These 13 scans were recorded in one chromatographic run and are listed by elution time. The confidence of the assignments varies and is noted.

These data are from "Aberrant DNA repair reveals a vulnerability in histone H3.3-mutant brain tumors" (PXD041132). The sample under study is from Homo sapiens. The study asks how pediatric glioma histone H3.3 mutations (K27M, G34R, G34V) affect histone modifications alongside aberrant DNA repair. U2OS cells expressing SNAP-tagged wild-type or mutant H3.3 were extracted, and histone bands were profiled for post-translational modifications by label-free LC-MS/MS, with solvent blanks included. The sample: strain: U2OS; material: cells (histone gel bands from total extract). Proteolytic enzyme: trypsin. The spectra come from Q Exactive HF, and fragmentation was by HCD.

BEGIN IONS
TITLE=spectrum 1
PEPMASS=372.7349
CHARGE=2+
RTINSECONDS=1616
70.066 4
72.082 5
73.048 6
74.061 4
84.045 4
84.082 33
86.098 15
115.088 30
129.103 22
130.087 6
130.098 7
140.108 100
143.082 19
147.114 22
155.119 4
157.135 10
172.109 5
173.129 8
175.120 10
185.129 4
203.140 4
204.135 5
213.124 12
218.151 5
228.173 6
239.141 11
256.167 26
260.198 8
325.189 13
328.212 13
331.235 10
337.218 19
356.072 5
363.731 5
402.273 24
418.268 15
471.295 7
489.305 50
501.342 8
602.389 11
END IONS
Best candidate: AATVK[+56.0262]AK
Confidence: strong
Fragment matches:
| m/z | ion |
|---|---|
| 84.082 | immonium K-NH3 |
| 115.088 | a2 |
| 402.273 | y3 |
| 147.114 | y1 |
| 129.103 | y1-H2O |
| 337.218 | y6++ |
| 143.082 | b2 |
| 328.212 | y6-H2O++ |
| 325.189 | b4-H2O |
| 602.389 | y5 |
| 501.342 | y4 |
| 130.087 | y1-NH3 |
| 218.151 | y2 |
| 363.731 | precursor-H2O++ |
| 72.082 | immonium V |
| 74.061 | immonium T |

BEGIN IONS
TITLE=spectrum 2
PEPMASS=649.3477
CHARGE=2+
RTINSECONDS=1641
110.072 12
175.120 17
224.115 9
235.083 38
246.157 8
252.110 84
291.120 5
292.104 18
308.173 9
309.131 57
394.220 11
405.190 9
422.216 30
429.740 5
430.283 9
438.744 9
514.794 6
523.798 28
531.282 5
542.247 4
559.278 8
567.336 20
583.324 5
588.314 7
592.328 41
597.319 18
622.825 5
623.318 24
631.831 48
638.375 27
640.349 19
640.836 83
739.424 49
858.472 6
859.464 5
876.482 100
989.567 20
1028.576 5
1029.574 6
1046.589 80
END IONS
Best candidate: NHGIHTAHK[+56.0262]AR
Confidence: strong
Fragment matches:
| m/z | ion |
|---|---|
| 876.482 | y7 |
| 252.110 | b2 |
| 640.836 | precursor-NH3++ |
| 1046.589 | y9 |
| 309.131 | b3 |
| 739.424 | y6 |
| 592.328 | y10++ |
| 235.083 | b2-NH3 |
| 422.216 | b4 |
| 523.798 | y9++ |
| 638.375 | y5 |
| 567.336 | y4 |
| 989.567 | y8 |
| 640.349 | precursor-H2O++ |
| 292.104 | b3-NH3 |
| 175.120 | y1 |
| 110.072 | immonium H |
| 394.220 | a4 |
| 224.115 | a2 |
| 438.744 | y7++ |
| 308.173 | internal HGI |
| 430.283 | y3 |
| 405.190 | b4-NH3 |
| 246.157 | y2 |
| 559.278 | b5 |
| 514.794 | y9-H2O++ |
| 1029.574 | y9-H2O isotope |
| 858.472 | y7-H2O |
| 859.464 | y7-NH3 |
| 583.324 | y10-H2O++ |
| 1028.576 | y9-H2O |
| 291.120 | b3-H2O |
| 429.740 | y7-H2O++ |
| 531.282 | a5 |
| 542.247 | b5-NH3 |

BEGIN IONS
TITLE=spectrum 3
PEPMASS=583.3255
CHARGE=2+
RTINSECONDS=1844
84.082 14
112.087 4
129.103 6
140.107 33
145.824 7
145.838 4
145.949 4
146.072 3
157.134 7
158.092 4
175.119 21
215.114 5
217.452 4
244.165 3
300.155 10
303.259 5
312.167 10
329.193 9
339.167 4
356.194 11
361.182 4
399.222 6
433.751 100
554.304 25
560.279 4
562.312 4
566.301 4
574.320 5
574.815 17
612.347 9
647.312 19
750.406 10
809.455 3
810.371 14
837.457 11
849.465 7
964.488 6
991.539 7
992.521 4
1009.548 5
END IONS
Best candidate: K[+56.0262]DVGRPQPGR
Confidence: strong
Could also be: [+56.0262]-KDVGRPQPGR - very weak
Fragment matches (first sequence):
| m/z | ion |
|---|---|
| 433.751 | y8++ |
| 554.304 | y5 |
| 175.119 | y1 |
| 574.815 | precursor-NH3++ |
| 837.457 | b7 |
| 300.155 | b2 |
| 750.406 | y7-NH3 |
| 312.167 | y3-NH3 |
| 329.193 | y3 |
| 612.347 | b5 |
| 157.134 | a1 |
| 849.465 | y8-NH3 |
| 991.539 | b9 |
| 399.222 | b3 |
| 964.488 | y9-NH3 |
| 215.114 | y2-NH3 |
| 574.320 | precursor-H2O++ |
| 112.087 | immonium R-NH3 |
| 158.092 | y1-NH3 |

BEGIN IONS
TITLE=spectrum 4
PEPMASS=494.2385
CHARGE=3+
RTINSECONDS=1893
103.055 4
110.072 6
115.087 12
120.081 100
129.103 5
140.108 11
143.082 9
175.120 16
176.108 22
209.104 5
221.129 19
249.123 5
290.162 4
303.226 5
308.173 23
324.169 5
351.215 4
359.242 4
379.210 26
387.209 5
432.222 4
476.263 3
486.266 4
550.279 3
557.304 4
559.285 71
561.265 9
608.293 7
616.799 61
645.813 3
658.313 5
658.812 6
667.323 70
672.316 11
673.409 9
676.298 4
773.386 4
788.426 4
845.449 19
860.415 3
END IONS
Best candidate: FTDTRK[+56.0262]DEQER
Confidence: strong
Fragment matches:
| m/z | ion |
|---|---|
| 120.081 | immonium F |
| 559.285 | y8++ |
| 667.323 | y10++ |
| 616.799 | y9++ |
| 221.129 | a2 |
| 175.120 | y1 |
| 561.265 | y4 |
| 658.812 | y10-NH3++ |
| 249.123 | b2 |
| 658.313 | y10-H2O++ |
| 557.304 | internal DTRK[+56.0262] |
| 432.222 | y3 |
| 676.298 | y5 |
| 860.415 | y6 |
| 550.279 | y8-H2O++ |

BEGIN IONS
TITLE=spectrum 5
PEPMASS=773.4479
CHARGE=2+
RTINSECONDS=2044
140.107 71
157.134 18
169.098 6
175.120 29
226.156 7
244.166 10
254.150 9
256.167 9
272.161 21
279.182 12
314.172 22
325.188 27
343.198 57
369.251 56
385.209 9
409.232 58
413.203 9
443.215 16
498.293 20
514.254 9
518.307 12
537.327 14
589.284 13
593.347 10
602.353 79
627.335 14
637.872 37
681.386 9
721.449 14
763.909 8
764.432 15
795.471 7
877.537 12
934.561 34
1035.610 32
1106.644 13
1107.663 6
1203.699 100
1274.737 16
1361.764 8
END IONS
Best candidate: K[+56.0262]SAPATGGVK[+56.0262]KPHR
Confidence: weak
Could also be: [+56.0262]-KSAPATGGVK[+56.0262]KPHR - very weak; K[+56.0262]SAPATGGVKK[+56.0262]PHR - very weak
Fragment matches (first sequence):
| m/z | ion |
|---|---|
| 1203.699 | y11 |
| 602.353 | y11++ |
| 409.232 | y3 |
| 343.198 | b3 |
| 637.872 | y12++ |
| 934.561 | y8 |
| 1035.610 | y9 |
| 175.120 | y1 |
| 325.188 | b3-H2O |
| 272.161 | b2 |
| 157.134 | a1 |
| 1274.737 | y12 |
| 721.449 | y5 |
| 537.327 | y4 |
| 1106.644 | y10 |
| 877.537 | y7 |
| 518.307 | y9++ |
| 244.166 | a2 |
| 593.347 | y11-H2O++ |
| 681.386 | y13++ |
| 254.150 | b2-H2O |
| 1361.764 | y13 |
| 226.156 | internal KP |
| 169.098 | internal AP |

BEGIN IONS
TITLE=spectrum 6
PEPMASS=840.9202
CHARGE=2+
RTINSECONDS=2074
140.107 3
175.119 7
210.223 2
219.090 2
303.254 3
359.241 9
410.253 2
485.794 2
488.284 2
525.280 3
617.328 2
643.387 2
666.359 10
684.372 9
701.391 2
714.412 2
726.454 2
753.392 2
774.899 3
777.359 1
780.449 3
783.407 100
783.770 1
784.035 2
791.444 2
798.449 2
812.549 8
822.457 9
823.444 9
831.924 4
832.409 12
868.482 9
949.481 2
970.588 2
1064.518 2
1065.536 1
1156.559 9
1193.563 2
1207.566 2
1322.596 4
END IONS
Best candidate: DGPVRPQNAEEEK[+56.0262]R
Confidence: weak
Fragment matches:
| m/z | ion |
|---|---|
| 783.407 | y13++ |
| 832.409 | precursor-NH3++ |
| 1156.559 | y9 |
| 359.241 | y2 |
| 175.119 | y1 |
| 1322.596 | b12 |
| 831.924 | precursor-H2O++ |
| 774.899 | y13-NH3++ |
| 525.280 | b5 |
| 617.328 | y4 |
| 1064.518 | b10 |
| 1193.563 | b11 |
| 488.284 | y3 |
| 410.253 | internal GPVR |

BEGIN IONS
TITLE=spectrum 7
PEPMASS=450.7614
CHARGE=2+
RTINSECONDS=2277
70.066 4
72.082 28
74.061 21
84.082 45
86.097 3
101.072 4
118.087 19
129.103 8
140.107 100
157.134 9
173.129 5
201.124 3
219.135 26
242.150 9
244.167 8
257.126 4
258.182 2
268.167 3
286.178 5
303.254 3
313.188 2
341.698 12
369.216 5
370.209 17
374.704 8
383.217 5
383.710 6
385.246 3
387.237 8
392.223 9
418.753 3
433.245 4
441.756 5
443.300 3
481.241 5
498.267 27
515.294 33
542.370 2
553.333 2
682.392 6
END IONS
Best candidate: K[+56.0262]GQQK[+56.0262]TV
Confidence: very weak
Could also be: [+56.0262]-KGQQK[+56.0262]TV - very weak
Fragment matches (first sequence):
| m/z | ion |
|---|---|
| 72.082 | immonium V |
| 498.267 | b4 |
| 219.135 | y2 |
| 74.061 | immonium T |
| 118.087 | y1 |
| 370.209 | b3 |
| 341.698 | b5++ |
| 157.134 | a1 |
| 242.150 | b2 |
| 392.223 | b6++ |
| 682.392 | b5 |
| 383.710 | b6-NH3++ |
| 383.217 | b6-H2O++ |
| 481.241 | b4-NH3 |
| 441.756 | precursor-H2O++ |
| 101.072 | immonium Q |
| 201.124 | y2-H2O |
| 385.246 | y3-H2O |

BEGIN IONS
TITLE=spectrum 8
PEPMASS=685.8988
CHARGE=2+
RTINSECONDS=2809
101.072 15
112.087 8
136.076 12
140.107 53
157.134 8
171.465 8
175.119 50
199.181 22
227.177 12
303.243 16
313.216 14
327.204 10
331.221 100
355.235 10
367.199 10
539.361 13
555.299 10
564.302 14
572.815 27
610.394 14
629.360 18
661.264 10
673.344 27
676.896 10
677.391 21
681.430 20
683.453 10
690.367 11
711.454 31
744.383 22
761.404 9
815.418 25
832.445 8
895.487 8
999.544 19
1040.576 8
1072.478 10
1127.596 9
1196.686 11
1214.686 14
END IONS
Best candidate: ILQK[+56.0262]AAPFDRR
Confidence: strong
Fragment matches:
| m/z | ion |
|---|---|
| 331.221 | y2 |
| 175.119 | y1 |
| 572.815 | y9++ |
| 673.344 | y5-NH3 |
| 815.418 | y7-NH3 |
| 744.383 | y6-NH3 |
| 199.181 | a2 |
| 677.391 | precursor-NH3++ |
| 681.430 | b6 |
| 999.544 | y8-NH3 |
| 629.360 | y10++ |
| 101.072 | immonium Q |
| 610.394 | b5 |
| 564.302 | y9-NH3++ |
| 539.361 | b4 |
| 227.177 | b2 |
| 1196.686 | b10 |
| 690.367 | y5 |
| 355.235 | b3 |
| 676.896 | precursor-H2O++ |
| 327.204 | internal K[+56.0262]AA |
| 1127.596 | y9-NH3 |
| 761.404 | y6 |
| 112.087 | immonium R-NH3 |
| 832.445 | y7 |
| 1040.576 | b9 |

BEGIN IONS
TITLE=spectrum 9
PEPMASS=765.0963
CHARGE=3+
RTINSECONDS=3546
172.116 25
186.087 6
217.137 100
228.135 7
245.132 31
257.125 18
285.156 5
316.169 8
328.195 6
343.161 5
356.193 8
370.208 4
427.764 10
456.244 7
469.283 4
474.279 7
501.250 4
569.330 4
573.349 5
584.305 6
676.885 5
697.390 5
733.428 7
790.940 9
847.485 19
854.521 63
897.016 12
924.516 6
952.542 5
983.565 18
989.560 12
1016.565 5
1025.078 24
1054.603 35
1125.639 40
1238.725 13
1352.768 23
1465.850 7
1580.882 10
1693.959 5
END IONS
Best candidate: MIAGQVLDINLAAEPK[+56.0262]VNRGK
Confidence: strong
Fragment matches:
| m/z | ion |
|---|---|
| 217.137 | a2 |
| 854.521 | y7 |
| 1125.639 | y10 |
| 1054.603 | y9 |
| 245.132 | b2 |
| 1025.078 | y19++ |
| 1352.768 | y12 |
| 847.485 | y15++ |
| 983.565 | y8 |
| 257.125 | internal AGQ |
| 1238.725 | y11 |
| 989.560 | y18++ |
| 897.016 | y16++ |
| 427.764 | y7++ |
| 1580.882 | y14 |
| 790.940 | y14++ |
| 356.193 | internal AGQV |
| 316.169 | b3 |
| 733.428 | y13++ |
| 474.279 | y4 |
| 456.244 | internal QVLD |
| 1465.850 | y13 |
| 228.135 | internal QV |
| 186.087 | internal GQ |
| 1693.959 | y15 |
| 285.156 | internal GQV |
| 573.349 | y5 |
| 343.161 | internal DIN |
| 952.542 | y17-NH3++ |
| 676.885 | y12++ |
| 1016.565 | y19-NH3++ |
| 370.208 | internal IAGQ |
| 501.250 | b5 |

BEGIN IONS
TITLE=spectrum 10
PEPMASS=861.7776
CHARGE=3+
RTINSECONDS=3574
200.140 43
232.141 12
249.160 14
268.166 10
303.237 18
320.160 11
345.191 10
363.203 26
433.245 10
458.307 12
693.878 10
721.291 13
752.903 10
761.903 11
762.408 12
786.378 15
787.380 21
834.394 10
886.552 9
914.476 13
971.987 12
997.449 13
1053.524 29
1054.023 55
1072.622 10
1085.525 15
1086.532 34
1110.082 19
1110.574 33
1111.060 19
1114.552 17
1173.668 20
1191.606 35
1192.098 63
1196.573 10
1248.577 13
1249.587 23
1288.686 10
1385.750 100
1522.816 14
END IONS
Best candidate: AKYIYDSAFHPDTGEK[+56.0262]MILIGR picked at isotope +2
Confidence: strong
Fragment matches:
| m/z | ion |
|---|---|
| 1385.750 | y12 |
| 1192.098 | y20++ isotope |
| 1054.023 | y18++ isotope |
| 200.140 | b2 |
| 1191.606 | y20++ |
| 1053.524 | y18++ |
| 363.203 | b3 |
| 1173.668 | y10 |
| 1110.082 | y19++ |
| 1522.816 | y13 |
| 914.476 | y16++ |
| 997.449 | b17-NH3++ |
| 762.408 | y13++ isotope |
| 232.141 | y2 |
| 971.987 | y17++ |
| 458.307 | y4 |
| 761.903 | y13++ |
| 345.191 | b3-H2O |
| 1072.622 | y9 |
| 1288.686 | y11 |
| 1196.573 | b10 |
| 752.903 | y13-H2O++ |
| 886.552 | y7 |

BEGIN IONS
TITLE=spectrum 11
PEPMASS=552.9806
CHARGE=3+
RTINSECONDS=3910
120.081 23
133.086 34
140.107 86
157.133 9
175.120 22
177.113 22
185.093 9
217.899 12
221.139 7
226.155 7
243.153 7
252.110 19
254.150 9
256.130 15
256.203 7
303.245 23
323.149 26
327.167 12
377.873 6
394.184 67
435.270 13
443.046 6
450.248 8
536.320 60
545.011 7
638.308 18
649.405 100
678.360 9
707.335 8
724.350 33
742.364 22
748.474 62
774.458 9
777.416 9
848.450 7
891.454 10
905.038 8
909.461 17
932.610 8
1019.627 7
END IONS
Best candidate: NHAAPFSK[+56.0262]VLTFLR
Confidence: strong
Fragment matches:
| m/z | ion |
|---|---|
| 649.405 | y5 |
| 394.184 | b4 |
| 748.474 | y6 |
| 536.320 | y4 |
| 323.149 | b3 |
| 120.081 | immonium F |
| 175.120 | y1 |
| 252.110 | b2 |
| 638.308 | b6 |
| 909.461 | b8 |
| 435.270 | y3 |
| 891.454 | b8-H2O |
| 707.335 | b7-H2O |
| 1019.627 | y8 |

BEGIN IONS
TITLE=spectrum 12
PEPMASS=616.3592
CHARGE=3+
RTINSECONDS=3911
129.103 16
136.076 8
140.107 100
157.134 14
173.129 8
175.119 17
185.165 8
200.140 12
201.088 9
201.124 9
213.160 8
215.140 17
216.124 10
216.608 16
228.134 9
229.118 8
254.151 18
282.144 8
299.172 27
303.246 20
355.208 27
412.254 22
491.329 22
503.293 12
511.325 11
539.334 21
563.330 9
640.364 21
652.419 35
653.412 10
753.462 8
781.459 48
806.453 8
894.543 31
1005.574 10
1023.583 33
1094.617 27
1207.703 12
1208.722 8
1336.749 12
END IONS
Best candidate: K[+56.0262]NLVELAELELK[+56.0262]HAK
Confidence: moderate
Could also be: [+56.0262]-KNLVELAELELK[+56.0262]HAK - very weak
Fragment matches (first sequence):
| m/z | ion |
|---|---|
| 781.459 | y6 |
| 652.419 | y5 |
| 1023.583 | y8 |
| 894.543 | y7 |
| 299.172 | b2 |
| 355.208 | y3 |
| 1094.617 | y9 |
| 412.254 | b3 |
| 640.364 | b5 |
| 539.334 | y4 |
| 129.103 | y1-H2O |
| 157.134 | a1 |
| 200.140 | y2-H2O |
| 1336.749 | y11 |
| 503.293 | y8-H2O++ |
| 1207.703 | y10 |
| 511.325 | b4 |
| 1005.574 | y8-H2O |
| 201.124 | y2-NH3 |
| 201.088 | internal AE |
| 228.134 | internal NL |
| 213.160 | internal LV |
| 806.453 | b13-H2O++ |
| 229.118 | internal VE |
| 753.462 | b6 |
| 185.165 | internal LV-CO |
| 282.144 | b2-NH3 |

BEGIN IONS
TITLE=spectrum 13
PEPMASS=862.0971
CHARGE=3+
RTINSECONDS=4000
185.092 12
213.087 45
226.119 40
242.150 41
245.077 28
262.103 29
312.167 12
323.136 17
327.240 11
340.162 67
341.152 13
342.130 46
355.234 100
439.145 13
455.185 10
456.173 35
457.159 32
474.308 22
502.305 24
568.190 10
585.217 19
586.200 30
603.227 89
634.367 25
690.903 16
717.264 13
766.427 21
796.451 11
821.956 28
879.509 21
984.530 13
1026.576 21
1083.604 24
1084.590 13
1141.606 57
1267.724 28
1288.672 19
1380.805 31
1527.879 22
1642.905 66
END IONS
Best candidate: K[+56.0262]GLFPFTHVK[+56.0262]IFDPQNPDENE
Confidence: moderate
Could also be: [+56.0262]-KGLFPFTHVK[+56.0262]IFDPQNPDENE - very weak
Fragment matches (first sequence):
| m/z | ion |
|---|---|
| 355.234 | b3 |
| 603.227 | y5 |
| 340.162 | internal PQN |
| 1642.905 | b13 |
| 342.130 | internal PDE |
| 213.087 | internal DP |
| 242.150 | b2 |
| 226.119 | internal PQ |
| 456.173 | internal NPDE |
| 1380.805 | b11 |
| 586.200 | y5-NH3 |
| 262.103 | y2 |
| 821.956 | b13++ |
| 245.077 | y2-NH3 |
| 1267.724 | b10 |
| 634.367 | b10++ |
| 1083.604 | b9 |
| 502.305 | b4 |
| 1527.879 | b12 |
| 474.308 | a4 |
| 766.427 | internal PFTHVK[+56.0262] |
| 585.217 | y5-H2O |
| 690.903 | b11++ |
| 984.530 | b8 |
| 717.264 | y6 |
| 185.092 | internal DP-CO |
| 327.240 | a3 |